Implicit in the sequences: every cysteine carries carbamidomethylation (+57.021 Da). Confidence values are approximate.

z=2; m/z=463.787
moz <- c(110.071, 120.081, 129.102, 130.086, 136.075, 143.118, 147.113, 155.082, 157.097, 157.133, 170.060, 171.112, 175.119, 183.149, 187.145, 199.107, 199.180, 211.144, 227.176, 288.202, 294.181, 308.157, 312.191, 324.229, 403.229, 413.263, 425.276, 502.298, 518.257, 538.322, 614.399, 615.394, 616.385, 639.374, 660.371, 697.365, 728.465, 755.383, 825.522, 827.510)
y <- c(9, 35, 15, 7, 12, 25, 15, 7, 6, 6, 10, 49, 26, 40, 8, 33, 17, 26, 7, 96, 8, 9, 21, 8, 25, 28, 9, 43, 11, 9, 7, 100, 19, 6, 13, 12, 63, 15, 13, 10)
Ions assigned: 171.112 a2, 175.119 y1, 183.149 int PI-CO, 199.107 b2, 199.180 int IL-CO, 211.144 int PI, 227.176 int IL, 288.202 y2, 294.181 b3-H2O, 312.191 b3, 324.229 int PIL, 403.229 y3, 413.263 y7++, 425.276 b4, 502.298 y4, 538.322 int PILVD, 639.374 b6, 728.465 y6, 825.522 y7
Best candidate: TPILVDLR (confidence 99%)
Modifications: none
Molecular formula: C42H75N11O12
Calculated mass: 925.5597 Da
Order not shown by the fragments: none

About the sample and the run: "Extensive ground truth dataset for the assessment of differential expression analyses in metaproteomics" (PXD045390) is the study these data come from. Digestion enzyme: trypsin. The fragmentation method was HCD, and the measurements were made on Orbitrap Exploris 480.